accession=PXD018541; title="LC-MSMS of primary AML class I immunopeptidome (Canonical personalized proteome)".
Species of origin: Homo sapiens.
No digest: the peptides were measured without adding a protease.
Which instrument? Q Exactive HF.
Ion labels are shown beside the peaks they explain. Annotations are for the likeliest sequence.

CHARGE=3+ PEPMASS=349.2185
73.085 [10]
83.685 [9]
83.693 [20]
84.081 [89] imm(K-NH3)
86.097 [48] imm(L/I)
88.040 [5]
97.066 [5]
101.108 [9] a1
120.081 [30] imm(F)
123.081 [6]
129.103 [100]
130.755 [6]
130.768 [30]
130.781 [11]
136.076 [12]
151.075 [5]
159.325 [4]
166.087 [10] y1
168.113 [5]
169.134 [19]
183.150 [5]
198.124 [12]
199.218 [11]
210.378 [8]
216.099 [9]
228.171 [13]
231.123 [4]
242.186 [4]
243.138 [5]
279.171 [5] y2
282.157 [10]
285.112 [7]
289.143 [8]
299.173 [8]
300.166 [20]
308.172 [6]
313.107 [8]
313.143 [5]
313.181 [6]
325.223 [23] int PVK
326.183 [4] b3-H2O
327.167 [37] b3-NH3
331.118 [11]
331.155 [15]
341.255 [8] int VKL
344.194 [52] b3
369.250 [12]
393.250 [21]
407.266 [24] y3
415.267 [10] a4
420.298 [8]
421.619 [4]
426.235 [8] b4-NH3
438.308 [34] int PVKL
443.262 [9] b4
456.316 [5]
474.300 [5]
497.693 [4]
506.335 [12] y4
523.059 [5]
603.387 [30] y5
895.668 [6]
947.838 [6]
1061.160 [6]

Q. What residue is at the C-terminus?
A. Phenylalanine, F.

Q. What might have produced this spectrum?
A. KTNVPVKLF (prob. 0.99)